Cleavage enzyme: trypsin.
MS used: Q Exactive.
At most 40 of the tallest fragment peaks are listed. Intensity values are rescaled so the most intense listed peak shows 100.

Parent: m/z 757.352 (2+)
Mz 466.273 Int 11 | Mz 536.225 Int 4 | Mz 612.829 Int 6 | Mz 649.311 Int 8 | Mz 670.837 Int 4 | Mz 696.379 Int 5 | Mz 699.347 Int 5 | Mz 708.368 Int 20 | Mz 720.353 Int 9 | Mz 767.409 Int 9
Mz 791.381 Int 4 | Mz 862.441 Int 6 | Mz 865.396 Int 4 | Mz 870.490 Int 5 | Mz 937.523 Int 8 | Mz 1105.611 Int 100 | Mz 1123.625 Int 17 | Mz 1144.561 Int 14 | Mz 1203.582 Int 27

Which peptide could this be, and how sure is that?
[+42.0106]-MHPAGLAAAAAGT[+79.9663]PR
Assignment confidence: near certain, 99%

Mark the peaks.
y_9 865.396, y_13 1203.582, y_14^2 670.837, b_5 536.225, b_6 649.311, b_7 720.353, b_8 791.381, b_9 862.441, y_8-98 696.379, y_9-98 767.409, y_11-98 937.523, y_13-98 1105.611, b_13-98 1144.561, p-98^2 708.368

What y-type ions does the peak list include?
y9, y13 and y14.

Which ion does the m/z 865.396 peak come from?
Assignment for m/z 865.396: y_9, i.e. the last 9 residues (AAAAAGTPR), charge 1+.

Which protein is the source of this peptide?
Protein YIF1B (YIF1B, Q5BJH7), residues 1 to 15.